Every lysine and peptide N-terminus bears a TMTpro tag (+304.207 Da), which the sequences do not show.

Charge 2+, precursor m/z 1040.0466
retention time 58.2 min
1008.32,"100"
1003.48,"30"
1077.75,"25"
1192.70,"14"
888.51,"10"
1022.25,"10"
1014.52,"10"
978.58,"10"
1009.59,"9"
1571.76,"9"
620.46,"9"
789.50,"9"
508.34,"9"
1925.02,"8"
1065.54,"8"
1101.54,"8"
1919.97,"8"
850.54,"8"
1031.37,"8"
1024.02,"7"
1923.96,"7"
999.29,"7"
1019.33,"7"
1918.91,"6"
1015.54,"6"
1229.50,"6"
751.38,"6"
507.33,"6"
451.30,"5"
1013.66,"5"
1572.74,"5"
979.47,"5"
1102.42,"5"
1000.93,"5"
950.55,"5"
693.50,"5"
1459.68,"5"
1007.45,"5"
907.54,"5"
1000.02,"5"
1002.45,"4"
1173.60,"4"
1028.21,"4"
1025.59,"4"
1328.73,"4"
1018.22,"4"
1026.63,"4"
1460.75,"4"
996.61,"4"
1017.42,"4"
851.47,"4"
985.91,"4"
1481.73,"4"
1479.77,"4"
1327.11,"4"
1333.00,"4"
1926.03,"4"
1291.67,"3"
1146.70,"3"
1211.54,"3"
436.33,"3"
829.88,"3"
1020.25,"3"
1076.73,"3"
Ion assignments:
mz,ion
436.33,b1
451.30,y1
507.33,b2
508.34,y2
620.46,b3
751.38,b4
850.54,b5
851.47,b5 iso1
950.55,a6
978.58,b6
979.47,b6 iso1
996.61,y6-H2O
1014.52,y6
1015.54,y6 iso1
1065.54,b7
1101.54,y7
1102.42,y7 iso1
1211.54,y8-H2O
1229.50,y8
1291.67,b9-H2O
1328.73,y9
1459.68,y10
1460.75,y10 iso1
1571.76,b11
Best match: MAIMVQSPM(ox)FDGK
Conf.: 99%
Calculated monoisotopic mass: 2078.0860 Da
Matched intensity: 28%
Backbone bonds with an ion: 9 of 12
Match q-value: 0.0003
Observed mass: 2078.079 Da
Stretches of unproven order: P8-D11

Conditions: The biological material was derived from Homo sapiens. HEK293T cells were subjected to Torin1 treatment or withdrawal of single amino acids, and newly synthesized proteins were labelled with azidohomoalanine, enriched on streptavidin and quantified by TMTpro 16plex. Conditions of this sample: strain: HEK293T; material: cultured cells; extract: AHA-labelled newly synthesized proteins, streptavidin enrichment. Proteins were subjected to digestion with trypsin. MS instrument: Orbitrap Fusion Lumos | fragmentation: CID. Low-resolution MS/MS; allow 0.5 m/z on fragment masses.